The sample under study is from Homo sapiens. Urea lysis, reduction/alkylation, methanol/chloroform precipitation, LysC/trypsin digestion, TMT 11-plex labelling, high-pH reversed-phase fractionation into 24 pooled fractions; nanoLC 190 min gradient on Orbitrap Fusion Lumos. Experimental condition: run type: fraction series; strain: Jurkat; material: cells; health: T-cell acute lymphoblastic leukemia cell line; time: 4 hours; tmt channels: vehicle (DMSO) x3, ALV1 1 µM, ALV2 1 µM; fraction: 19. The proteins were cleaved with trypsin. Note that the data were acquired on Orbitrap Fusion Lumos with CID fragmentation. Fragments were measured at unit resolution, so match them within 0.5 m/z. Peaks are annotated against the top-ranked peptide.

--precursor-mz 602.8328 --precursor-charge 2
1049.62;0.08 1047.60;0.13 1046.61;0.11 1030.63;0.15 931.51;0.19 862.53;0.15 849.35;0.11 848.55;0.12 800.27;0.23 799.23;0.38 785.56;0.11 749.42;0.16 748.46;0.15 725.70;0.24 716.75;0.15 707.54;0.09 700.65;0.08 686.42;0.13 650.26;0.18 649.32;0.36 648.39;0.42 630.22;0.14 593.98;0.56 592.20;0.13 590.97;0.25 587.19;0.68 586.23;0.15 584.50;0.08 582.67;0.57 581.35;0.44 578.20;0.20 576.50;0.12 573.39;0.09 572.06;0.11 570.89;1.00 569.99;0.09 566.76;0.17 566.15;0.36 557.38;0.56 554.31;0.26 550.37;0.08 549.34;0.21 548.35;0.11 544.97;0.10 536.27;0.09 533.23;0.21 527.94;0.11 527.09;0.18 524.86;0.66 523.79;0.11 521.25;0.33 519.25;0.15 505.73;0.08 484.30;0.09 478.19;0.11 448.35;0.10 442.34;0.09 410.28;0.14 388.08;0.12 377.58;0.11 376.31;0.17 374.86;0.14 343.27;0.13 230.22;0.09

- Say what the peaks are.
  519.25 → y4
648.39 → y5 +E
862.53 → y7 +VD
343.27 → b1 +(+229.16)-L
442.34 → b2 +V
557.38 → b3 +D
686.42 → b4 +E
931.51 → b6 +NM
1030.63 → b7 +V
593.98 → p-H2O++

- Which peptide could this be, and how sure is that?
  (+229.16)-LVDENMVR - high, 99%

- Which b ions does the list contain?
  b1, b2, b3, b4, b6 and b7.

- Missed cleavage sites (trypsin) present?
  None present.

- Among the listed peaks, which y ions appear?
  y4, y5 and y7.